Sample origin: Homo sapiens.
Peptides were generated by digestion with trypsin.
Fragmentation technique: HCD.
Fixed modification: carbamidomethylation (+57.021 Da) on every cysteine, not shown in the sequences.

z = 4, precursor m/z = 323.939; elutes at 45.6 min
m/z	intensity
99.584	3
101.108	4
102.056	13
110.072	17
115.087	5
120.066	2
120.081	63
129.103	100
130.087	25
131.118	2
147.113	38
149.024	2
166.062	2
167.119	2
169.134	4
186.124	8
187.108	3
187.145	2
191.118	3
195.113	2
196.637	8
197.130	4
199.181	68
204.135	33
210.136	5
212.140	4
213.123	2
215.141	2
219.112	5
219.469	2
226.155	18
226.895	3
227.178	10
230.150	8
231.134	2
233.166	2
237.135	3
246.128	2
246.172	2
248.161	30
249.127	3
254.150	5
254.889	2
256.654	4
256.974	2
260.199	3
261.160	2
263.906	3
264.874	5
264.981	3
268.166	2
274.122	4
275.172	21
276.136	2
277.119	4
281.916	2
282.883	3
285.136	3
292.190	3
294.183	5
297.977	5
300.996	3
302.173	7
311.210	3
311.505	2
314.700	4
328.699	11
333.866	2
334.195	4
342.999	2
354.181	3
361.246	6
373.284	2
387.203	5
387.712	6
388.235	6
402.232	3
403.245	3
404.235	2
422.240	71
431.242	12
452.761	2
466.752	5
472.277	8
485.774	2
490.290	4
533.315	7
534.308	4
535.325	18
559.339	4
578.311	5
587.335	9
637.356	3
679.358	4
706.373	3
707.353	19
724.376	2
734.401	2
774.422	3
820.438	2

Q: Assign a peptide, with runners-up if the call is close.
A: PKPPVHFEITK
Probability: 99%
Other possibilities: none close

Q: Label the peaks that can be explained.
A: 101.108 -> Imm-K; 102.056 -> Imm-E; 110.072 -> Imm-H; 120.081 -> Imm-F; 129.103 -> y1-H2O; 130.087 -> y1-NH3; 147.113 -> y1; 219.469 -> b6³⁺; 226.155 -> b2; 230.150 -> y2-H2O; 231.134 -> y2-NH3; 237.135 -> y4-NH3²⁺; 248.161 -> y2; 294.183 -> int. PPV; 311.505 -> b8³⁺; 328.699 -> b6²⁺; 361.246 -> y3; 387.712 -> y6²⁺; 402.232 -> b7²⁺; 431.242 -> int. PPVH; 466.752 -> b8²⁺; 472.277 -> y4-H2O; 485.774 -> y8²⁺; 490.290 -> y4; 578.311 -> int. PPVHF; 637.356 -> y5; 707.353 -> int. PPVHFE; 774.422 -> y6

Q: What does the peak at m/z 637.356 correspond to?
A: The ion at m/z 637.356 is y5, corresponding to the last 5 residues (FEITK), charge 1+.

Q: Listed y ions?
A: y1, y2, y3, y4, y5, y6 and y8.

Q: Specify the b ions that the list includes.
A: b2, b6, b7 and b8.